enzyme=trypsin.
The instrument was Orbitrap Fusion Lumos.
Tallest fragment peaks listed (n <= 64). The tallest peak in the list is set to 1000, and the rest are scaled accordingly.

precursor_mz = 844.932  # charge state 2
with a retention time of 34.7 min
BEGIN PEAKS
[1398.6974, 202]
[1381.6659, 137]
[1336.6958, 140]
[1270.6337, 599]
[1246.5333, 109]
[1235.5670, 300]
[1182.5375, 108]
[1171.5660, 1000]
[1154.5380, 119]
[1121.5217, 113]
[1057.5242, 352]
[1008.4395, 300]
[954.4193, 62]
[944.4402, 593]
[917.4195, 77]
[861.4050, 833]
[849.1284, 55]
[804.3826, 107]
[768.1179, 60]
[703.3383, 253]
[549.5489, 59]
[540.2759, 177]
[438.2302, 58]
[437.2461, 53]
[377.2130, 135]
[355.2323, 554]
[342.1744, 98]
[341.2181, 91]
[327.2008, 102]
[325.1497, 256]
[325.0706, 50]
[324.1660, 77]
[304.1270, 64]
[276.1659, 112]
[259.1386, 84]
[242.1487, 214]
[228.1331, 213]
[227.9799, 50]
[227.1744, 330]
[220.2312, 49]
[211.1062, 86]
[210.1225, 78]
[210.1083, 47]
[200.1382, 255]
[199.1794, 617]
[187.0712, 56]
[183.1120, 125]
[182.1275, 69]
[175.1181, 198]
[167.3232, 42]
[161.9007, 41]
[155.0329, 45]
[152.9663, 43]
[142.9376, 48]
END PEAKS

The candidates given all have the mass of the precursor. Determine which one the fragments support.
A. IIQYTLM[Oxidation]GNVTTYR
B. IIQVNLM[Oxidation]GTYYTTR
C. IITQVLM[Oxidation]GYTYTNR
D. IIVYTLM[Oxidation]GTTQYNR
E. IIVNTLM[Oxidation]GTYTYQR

B
b and y ions matched: 5 for A, 12 for B, 2 for C, 2 for D and 2 for E.

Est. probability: 99%
Assigned peaks: 175.1181 y1; 199.1794 a2; 200.1382 int. QV-CO; 227.1744 b2; 228.1331 int. QV; 242.1487 int. IQ; 259.1386 y2-NH3; 276.1659 y2; 327.2008 int. VNL; 341.2181 int. IQV; 342.1744 int. QVN; 355.2323 b3; 377.2130 y3; 540.2759 y4; 703.3383 y5; 804.3826 y6; 861.4050 y7; 944.4402 y8-CH4SO; 1008.4395 y8; 1057.5242 y9-CH4SO; 1121.5217 y9; 1171.5660 y10-CH4SO; 1235.5670 y10; 1270.6337 y11-CH4SO; 1398.6974 y12-CH4SO